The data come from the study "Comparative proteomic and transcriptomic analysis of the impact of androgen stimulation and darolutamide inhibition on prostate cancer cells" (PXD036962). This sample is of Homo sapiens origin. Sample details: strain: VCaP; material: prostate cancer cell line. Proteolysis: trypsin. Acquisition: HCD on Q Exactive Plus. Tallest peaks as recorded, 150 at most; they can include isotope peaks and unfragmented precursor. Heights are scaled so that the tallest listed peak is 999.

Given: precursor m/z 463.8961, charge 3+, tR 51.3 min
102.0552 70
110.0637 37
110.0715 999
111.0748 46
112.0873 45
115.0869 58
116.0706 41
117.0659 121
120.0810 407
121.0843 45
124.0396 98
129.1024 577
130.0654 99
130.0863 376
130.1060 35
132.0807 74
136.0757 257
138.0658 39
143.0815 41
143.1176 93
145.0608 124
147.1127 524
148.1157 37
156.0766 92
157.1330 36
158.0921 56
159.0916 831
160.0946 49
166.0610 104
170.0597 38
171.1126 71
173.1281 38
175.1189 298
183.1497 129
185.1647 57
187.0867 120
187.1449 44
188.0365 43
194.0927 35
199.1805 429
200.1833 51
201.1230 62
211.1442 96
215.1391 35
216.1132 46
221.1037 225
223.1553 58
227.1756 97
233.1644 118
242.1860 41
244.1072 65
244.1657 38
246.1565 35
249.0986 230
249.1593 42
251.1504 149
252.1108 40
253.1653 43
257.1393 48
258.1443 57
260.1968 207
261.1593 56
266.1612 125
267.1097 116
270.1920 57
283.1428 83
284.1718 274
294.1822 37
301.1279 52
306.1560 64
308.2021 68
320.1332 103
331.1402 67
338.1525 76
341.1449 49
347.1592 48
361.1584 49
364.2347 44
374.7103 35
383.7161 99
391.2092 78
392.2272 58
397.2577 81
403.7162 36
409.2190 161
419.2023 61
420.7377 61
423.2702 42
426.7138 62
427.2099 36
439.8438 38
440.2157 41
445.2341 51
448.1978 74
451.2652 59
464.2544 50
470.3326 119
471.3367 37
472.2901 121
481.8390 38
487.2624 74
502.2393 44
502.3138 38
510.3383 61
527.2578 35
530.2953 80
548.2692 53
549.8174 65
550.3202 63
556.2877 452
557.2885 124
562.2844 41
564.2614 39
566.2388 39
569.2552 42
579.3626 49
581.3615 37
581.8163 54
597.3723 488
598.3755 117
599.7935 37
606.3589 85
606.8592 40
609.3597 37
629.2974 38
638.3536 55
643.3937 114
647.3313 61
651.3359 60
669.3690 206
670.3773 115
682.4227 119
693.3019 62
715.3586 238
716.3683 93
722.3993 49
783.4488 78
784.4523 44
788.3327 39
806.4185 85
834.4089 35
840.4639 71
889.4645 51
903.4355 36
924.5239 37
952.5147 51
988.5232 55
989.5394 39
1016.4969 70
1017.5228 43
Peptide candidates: {"EHAVM[Oxidation]HLFYAR": "99%"}
Formula: C63H92N18O16S; Calculated mass: 1388.6659 Da; Bonds covered: 8 of 10; Protein's organism: Homo sapiens; Measured neutral mass: 1388.666 Da; Order taken from the database: E1-H2, V4-M5
Peak labels: 102.0552 -> a1, 110.0715 -> imm H, 111.0748 -> imm H isotope, 112.0873 -> imm R-NH3, 120.0810 -> imm F, 121.0843 -> imm F isotope, 136.0757 -> imm Y, 158.0921 -> y1-NH3, 175.1189 -> y1, 246.1565 -> y2, 249.0986 -> b2-H2O, 267.1097 -> b2, 320.1332 -> b3-H2O, 338.1525 -> b3, 361.1584 -> b6++, 391.2092 -> y3-H2O, 403.7162 -> y6++, 409.2190 -> y3, 419.2023 -> b4-H2O, 556.2877 -> y4, 557.2885 -> y4 isotope, 562.2844 -> y9++, 566.2388 -> b5-H2O, 669.3690 -> y5, 670.3773 -> y5 isotope, 806.4185 -> y6, 889.4645 -> y7-CH4SO